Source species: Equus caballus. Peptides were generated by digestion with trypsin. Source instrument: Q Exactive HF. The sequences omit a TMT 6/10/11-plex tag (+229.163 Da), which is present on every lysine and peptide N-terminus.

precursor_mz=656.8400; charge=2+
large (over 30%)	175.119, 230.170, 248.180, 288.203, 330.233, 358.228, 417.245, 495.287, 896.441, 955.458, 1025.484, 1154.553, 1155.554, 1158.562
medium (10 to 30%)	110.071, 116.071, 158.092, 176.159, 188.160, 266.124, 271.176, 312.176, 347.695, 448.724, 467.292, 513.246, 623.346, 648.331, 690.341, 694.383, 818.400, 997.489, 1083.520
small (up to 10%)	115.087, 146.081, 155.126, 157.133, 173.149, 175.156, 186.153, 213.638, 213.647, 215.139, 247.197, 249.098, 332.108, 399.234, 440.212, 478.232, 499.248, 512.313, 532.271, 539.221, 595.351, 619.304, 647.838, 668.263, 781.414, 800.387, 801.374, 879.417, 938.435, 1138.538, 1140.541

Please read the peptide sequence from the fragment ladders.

The neutral mass is 1311.665 Da for the 2+ precursor at m/z 656.8400.

y series from the C-terminal end, starting value H2O + H+ (19.018):
y1 175.119: +156.101 = R
y2 288.203: +113.084 = L/I
y3 417.245: +129.042 = E
y4 532.271: +115.026 = D
y5 619.304: +87.033 = S
y6 690.341: +71.037 = A
y7 818.400: +128.059 = Q
y8 955.458: +137.058 = H
The gap from the last y ion to the whole peptide (MH+) is 357.21, which corresponds to Q with the terminal +229.16

Start at 1.007 (a proton) and follow the b series from the N-terminus:
b1 358.228: +357.221 = Q with the terminal +229.16
b2 495.287: +137.059 = H
b3 623.346: +128.059 = Q
b4 694.383: +71.037 = A
b5 781.414: +87.031 = S
b6 896.441: +115.027 = D
b7 1025.484: +129.043 = E
From the final b ion to the full peptide (MH+, water subtracted): 269.18 = a gap (could be L/I + R, in either order)

Sequence matched: QHQASDEIR (theoretical mass 1311.673 Da). The steps do not tell L from I, so the letters chosen there are not shown by the ladders.

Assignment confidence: almost certain
Peak annotations: Imm-H at 110.071, y1-NH3 at 158.092, y1 at 175.119, whole tag at 230.170, int. HQ at 266.124, y2-NH3 at 271.176, y2 at 288.203, a1 at 330.233, int. SDE at 332.108, b4++ at 347.695, b1 at 358.228, y3-H2O at 399.234, y3 at 417.245, b6-NH3++ at 440.212, b6++ at 448.724, a2 at 467.292, y8++ at 478.232, b2 at 495.287, b7++ at 513.246, y4 at 532.271, a3 at 595.351, y5 at 619.304, b3 at 623.346, parent-H2O++ at 647.838, parent-NH3++ at 648.331, y6 at 690.341, b4 at 694.383, b5 at 781.414, y7-H2O at 800.387, y7-NH3 at 801.374, y7 at 818.400, b6-NH3 at 879.417, b6 at 896.441, y8-NH3 at 938.435, y8 at 955.458, a7 at 997.489, b7 at 1025.484